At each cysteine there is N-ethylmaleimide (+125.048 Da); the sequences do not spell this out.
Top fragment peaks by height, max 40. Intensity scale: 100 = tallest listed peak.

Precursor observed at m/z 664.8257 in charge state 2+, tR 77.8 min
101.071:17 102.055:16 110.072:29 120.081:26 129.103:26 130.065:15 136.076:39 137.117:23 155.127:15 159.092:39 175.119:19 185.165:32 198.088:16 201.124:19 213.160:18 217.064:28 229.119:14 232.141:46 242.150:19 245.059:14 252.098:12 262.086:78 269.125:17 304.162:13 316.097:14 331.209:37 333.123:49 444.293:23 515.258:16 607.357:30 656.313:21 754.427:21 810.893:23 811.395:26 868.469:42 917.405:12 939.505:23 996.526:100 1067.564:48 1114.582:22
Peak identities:
175.119 → y1 +R
232.141 → y2 +G
331.209 → y3 +V
444.293 → y4 +I
607.357 → y5 +Y
754.427 → y6 +F
868.469 → y7 +N
939.505 → y8 +A
996.526 → y9 +G
1067.564 → y10 +A
262.086 → b2 +M(ox)N
333.123 → b3 +A
198.088 → b2-CH4SO
245.059 → b2-NH3
269.125 → b3-CH4SO
316.097 → b3-NH3
656.313 → precursor-NH3(2+)
185.165 → int. IV-CO
213.160 → int. IV
120.081 → imm. F
136.076 → imm. Y
Ranking:
  M(ox)NAGANFYIVGR	0.99
Mods: oxidation on M1; Formula: C58H89N17O17S; Calculated monoisotopic mass: 1327.6343 Da; Mass error: +1.9 ppm; Share of listed intensity explained: 65%; Bond coverage: 10 of 11; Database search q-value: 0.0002; Order not fixed by the main ion series: M1-N2

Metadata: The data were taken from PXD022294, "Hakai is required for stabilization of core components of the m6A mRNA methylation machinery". The sample analysed here came from Drosophila melanogaster. Sample details: strain: S2R+; material: cells; silac mix: Hakai knockdown (heavy) vs lacZ control knockdown (light), forward. For digestion, trypsin was used. For these measurements the instrument was Q Exactive Plus and fragmentation was done by HCD.